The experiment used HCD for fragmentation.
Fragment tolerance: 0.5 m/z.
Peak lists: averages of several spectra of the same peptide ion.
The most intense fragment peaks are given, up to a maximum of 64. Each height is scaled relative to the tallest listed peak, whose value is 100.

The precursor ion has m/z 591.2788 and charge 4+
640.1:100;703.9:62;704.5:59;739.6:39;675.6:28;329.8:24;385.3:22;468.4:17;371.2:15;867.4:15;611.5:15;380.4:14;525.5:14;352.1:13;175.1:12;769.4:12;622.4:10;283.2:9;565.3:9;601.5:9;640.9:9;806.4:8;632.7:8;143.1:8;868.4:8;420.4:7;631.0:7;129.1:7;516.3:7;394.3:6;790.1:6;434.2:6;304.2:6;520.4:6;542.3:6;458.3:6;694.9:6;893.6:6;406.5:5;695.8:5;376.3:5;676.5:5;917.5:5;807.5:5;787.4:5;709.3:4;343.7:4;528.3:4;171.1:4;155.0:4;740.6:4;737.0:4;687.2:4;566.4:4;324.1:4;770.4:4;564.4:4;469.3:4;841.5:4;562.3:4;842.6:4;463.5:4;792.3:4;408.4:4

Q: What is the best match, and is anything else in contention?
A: [Acetyl]-ATHPAS[Phospho]PTAGAGGDRSPSGPPPVR
Confidence: near certain

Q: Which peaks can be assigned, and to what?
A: 175.1 (y1); 283.2 (y5(2+)); 324.1 (a3); 343.7 (b7-H3PO4(2+)); 352.1 (b3); 371.2 (y3); 394.3 (b8-H3PO4(2+)); 458.3 (b10-H3PO4(2+)); 468.4 (y4); 469.3 (y4 isotope); 520.4 (b5); 525.5 (y10(2+)); 565.3 (y5); 566.4 (y5 isotope); 611.5 (y12(2+)); 622.4 (y6); 640.1 (y13(2+)); 675.6 (y14(2+)); 687.2 (b6); 703.9 (y15(2+)); 739.6 (y16(2+)); 787.4 (b8-H3PO4); 806.4 (y8); 807.5 (y8 isotope); 867.4 (b8-H2O); 868.4 (b8-H2O isotope); 893.6 (y9)

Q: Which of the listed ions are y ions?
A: y1, y3, y4, y5, y6, y8, y9, y10, y12, y13, y14, y15 and y16.

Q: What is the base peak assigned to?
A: m/z 640.1 represents y13(2+), namely the last 13 residues (GGDRSPSGPPPVR), charge 2+.

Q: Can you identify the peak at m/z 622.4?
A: The peak at m/z 622.4 is the ion y6, which here means the last 6 residues (GPPPVR), charge 1+.